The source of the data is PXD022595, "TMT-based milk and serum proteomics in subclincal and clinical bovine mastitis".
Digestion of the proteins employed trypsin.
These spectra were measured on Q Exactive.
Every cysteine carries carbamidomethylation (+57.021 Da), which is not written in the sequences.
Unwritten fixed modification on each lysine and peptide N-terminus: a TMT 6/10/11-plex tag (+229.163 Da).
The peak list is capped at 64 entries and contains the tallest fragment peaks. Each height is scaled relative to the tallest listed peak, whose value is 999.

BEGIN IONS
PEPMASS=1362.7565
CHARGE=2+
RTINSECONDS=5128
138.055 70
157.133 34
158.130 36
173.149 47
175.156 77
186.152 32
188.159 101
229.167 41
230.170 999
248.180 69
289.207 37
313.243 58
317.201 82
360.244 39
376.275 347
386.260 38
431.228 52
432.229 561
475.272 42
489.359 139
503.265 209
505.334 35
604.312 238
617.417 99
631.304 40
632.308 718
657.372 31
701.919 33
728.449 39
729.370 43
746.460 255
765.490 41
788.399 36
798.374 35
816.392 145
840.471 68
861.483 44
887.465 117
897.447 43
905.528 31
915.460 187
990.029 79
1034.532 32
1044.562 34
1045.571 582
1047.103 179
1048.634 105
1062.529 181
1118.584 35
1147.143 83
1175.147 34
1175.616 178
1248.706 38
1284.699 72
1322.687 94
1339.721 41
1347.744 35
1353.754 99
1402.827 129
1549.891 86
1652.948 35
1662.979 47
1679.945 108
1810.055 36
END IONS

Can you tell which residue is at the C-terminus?
K, that is, lysine.

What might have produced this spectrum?
  SDAEPSVFLFKPSDEQLK (very strong, 99%)

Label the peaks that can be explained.
| m/z | ion |
|---|---|
| 230.170 | intact tag |
| 289.207 | a1 |
| 317.201 | b1 |
| 376.275 | y1 |
| 431.228 | int(PSVF) |
| 432.229 | b2 |
| 475.272 | a3 |
| 489.359 | y2 |
| 503.265 | b3 |
| 505.334 | int(FK) |
| 604.312 | a4 |
| 617.417 | y3 |
| 632.308 | b4 |
| 657.372 | int(KPSD) |
| 728.449 | y4-H2O |
| 746.460 | y4 |
| 765.490 | int(FLFK) |
| 788.399 | a6 |
| 798.374 | b6-H2O |
| 816.392 | b6 |
| 840.471 | b11++ |
| 861.483 | y5 |
| 887.465 | a7 |
| 897.447 | b7-H2O |
| 905.528 | y11++ |
| 915.460 | b7 |
| 990.029 | b14++ |
| 1034.532 | a8 |
| 1045.571 | y7 |
| 1047.103 | y14++ |
| 1062.529 | b8 |
| 1118.584 | b16++ |
| 1147.143 | y16++ |
| 1175.616 | b9 |
| 1322.687 | b10 |
| 1353.754 | precursor-H2O++ |
| 1402.827 | y8 |
| 1549.891 | y9 |
| 1662.979 | y10 |
| 1679.945 | b11 |
| 1810.055 | y11 |

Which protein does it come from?
IGK protein (IGK, Q05B55), residues 134 to 151.